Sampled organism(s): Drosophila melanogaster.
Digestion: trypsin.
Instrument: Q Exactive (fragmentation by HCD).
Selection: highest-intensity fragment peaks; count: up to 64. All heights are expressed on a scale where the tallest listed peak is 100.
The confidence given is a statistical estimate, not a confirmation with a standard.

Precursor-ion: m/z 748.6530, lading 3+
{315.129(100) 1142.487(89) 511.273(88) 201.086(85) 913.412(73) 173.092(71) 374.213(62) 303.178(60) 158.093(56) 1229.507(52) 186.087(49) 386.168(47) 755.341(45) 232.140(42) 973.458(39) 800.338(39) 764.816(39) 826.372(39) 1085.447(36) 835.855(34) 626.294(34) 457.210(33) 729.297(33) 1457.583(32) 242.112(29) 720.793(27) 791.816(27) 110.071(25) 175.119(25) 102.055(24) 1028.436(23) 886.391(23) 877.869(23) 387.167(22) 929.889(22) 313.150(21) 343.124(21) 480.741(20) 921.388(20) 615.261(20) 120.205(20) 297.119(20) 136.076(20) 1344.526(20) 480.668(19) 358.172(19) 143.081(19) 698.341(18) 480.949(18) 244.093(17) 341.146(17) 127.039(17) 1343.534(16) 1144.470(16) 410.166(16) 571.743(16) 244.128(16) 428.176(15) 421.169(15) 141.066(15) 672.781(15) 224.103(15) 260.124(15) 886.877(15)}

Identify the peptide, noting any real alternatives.
AENASTAAANNSGGDSAEDHAAGR
Confidence: very high
Close rivals: none close

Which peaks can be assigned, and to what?
315.129 -> b3, 1142.487 -> y12, 511.273 -> y5, 201.086 -> b2, 913.412 -> y9, 173.092 -> a2, 374.213 -> y4, 303.178 -> y3, 158.093 -> y1-NH3, 1229.507 -> y13, 186.087 -> internal NA, 386.168 -> b4, 755.341 -> y7, 232.140 -> y2, 800.338 -> y17^2, 764.816 -> y16^2, 826.372 -> y8, 1085.447 -> y11, 835.855 -> y18^2, 626.294 -> y6, 457.210 -> y9^2, 729.297 -> y15^2, 1457.583 -> y15, 242.112 -> internal AST-H2O, 720.793 -> y15-NH3^2, 791.816 -> y17-NH3^2, 110.071 -> imm. H, 175.119 -> y1, 102.055 -> imm. E, 1028.436 -> y10, 886.391 -> y19^2, 877.869 -> y19-NH3^2, 929.889 -> y20^2, 921.388 -> y20-NH3^2, 615.261 -> y13^2, 297.119 -> b3-H2O, 358.172 -> a4, 143.081 -> internal AA, 244.093 -> internal EN, 1343.534 -> y14, 571.743 -> y12^2, 244.128 -> internal TAA, 260.124 -> internal AST

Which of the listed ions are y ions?
y1, y2, y3, y4, y5, y6, y7, y8, y9, y10, y11, y12, y13, y14, y15, y16, y17, y18, y19 and y20.